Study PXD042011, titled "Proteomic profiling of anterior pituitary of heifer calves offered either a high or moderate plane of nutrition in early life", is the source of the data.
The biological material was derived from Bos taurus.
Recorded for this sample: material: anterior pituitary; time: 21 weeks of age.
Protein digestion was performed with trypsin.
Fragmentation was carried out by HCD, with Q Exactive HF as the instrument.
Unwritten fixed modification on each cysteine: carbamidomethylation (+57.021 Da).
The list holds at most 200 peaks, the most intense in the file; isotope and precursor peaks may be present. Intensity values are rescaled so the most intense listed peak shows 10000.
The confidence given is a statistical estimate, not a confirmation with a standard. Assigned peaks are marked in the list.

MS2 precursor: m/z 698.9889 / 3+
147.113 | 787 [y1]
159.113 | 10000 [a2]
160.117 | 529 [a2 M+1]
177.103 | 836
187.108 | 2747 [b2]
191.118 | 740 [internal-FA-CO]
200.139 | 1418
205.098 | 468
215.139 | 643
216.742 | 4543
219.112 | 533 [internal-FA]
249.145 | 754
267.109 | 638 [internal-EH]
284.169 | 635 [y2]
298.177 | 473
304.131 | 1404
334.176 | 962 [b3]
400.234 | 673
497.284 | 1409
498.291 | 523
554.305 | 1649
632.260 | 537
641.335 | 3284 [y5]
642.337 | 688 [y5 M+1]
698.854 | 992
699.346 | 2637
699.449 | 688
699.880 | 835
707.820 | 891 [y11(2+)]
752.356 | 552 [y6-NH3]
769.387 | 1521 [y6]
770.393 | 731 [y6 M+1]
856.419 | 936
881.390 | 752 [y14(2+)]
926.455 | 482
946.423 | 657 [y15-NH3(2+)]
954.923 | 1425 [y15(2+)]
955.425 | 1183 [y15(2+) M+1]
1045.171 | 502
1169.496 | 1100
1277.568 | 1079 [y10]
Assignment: SVFAFEHSEEYQQTQHK
Posterior probability: 0.99
Molecular formula: C93H131N25O31; Intensity explained: 56%; Bond coverage: 8 of 16; Protein: Transcription factor 25 (TCF25, F1MYH7)